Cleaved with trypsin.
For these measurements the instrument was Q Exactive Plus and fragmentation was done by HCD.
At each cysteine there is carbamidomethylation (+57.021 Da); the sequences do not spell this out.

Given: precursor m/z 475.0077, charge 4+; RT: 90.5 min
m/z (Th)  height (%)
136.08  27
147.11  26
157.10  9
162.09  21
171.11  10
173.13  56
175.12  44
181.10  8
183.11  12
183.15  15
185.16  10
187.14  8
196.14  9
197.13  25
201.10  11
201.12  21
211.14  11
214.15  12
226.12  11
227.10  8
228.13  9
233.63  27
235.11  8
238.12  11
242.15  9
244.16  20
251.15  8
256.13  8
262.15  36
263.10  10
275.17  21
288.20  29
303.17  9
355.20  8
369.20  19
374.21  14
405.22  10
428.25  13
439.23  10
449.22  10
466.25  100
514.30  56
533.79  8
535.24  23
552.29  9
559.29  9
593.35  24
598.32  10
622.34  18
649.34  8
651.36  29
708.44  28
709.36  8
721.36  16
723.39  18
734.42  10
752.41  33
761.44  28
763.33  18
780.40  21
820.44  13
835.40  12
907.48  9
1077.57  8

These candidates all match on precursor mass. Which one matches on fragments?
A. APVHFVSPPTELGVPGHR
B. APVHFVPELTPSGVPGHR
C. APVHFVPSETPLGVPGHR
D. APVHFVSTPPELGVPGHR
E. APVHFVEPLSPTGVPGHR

E, namely APVHFVEPLSPTGVPGHR. A count of matched b and y ions gives 8 for A, 11 for B, 8 for C, 8 for D and 14 for E.

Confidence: 99%
Identified fragments: 466.25 [y(4)+], 175.12 [y(1)+], 752.41 [a(7)+], 651.36 [b(6)+], 233.63 [y(4)++], 780.40 [b(7)+], 369.20 [y(3)+], 723.39 [y(7)+], 622.34 [y(6)+], 820.44 [y(8)+], 238.12 [int(PTG-H2O)], 439.23 [b(8)++], 405.22 [b(4)+], 449.22 [y(4)-NH3+], 552.29 [b(5)+], 907.48 [y(9)+], 1077.57 [b(10)+], 256.13 [int(PTG)], 355.20 [int(PTGV)]